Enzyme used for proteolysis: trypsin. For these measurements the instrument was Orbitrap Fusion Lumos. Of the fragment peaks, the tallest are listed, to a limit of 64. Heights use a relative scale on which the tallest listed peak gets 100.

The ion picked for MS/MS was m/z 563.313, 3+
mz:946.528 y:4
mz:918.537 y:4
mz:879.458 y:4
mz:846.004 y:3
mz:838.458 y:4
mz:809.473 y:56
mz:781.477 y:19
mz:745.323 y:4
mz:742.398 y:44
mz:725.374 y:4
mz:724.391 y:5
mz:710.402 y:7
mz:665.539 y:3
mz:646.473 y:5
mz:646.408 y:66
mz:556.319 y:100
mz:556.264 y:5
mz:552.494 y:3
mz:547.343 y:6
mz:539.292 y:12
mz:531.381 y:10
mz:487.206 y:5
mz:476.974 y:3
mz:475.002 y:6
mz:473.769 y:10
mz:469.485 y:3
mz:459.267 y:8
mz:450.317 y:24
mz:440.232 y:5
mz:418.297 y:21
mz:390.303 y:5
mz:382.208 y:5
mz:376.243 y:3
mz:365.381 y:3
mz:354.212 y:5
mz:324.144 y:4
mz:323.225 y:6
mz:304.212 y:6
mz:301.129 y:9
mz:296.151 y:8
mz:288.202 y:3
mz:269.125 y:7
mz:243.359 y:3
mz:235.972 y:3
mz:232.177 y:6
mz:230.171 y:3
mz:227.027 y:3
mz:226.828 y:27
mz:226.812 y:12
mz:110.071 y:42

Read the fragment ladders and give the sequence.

A precursor at m/z 563.313 with charge 3+ means a neutral mass of 1686.917 Da.

y series | from C-terminus | start H2O + H+ (19.018):
y2 288.202: +269.184 = a gap, perhaps L/I + R
y4 459.267: +171.065 = a gap, perhaps G + N
y5 556.319: +97.052 = P
y6 742.398: +186.079 = W
y7 879.458: +137.060 = H
Remainder from the last y ion to MH+: 808.47 = an unread stretch

b ions, from the N-terminus, starting at a proton (1.007):
b1 418.297: +417.290 = L/I with the terminal +304.21
b2 531.381: +113.084 = L/I
b3 646.408: +115.027 = D
b4 809.473: +163.065 = Y
b5 946.528: +137.055 = H

Together the steps give [+304.2071]-LLDYHWP(171.065 Da)(269.184 Da), with each open stretch written as its mass. L is written for L/I.

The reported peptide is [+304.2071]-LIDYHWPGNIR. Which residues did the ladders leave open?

Gap 171.065 -> GN (171.064)
Gap 269.184 -> IR (269.185)
The peptide's calculated mass is 1686.917 Da.

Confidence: 99%
Matched peaks: 556.319 is y5, 646.408 is b3, 809.473 is b4, 742.398 is y6, 110.071 is immonium H, 418.297 is b1, 781.477 is a4, 539.292 is y5-NH3, 473.769 is b5++, 531.381 is b2, 301.129 is int. YH, 459.267 is y4, 296.151 is int. HW-CO, 269.125 is int. PGN, 382.208 is int. PGNI, 390.303 is a1, 440.232 is y7++, 487.206 is int. YHW, 725.374 is y6-NH3, 879.458 is y7, 324.144 is int. HW, 918.537 is a5, 946.528 is b5, 288.202 is y2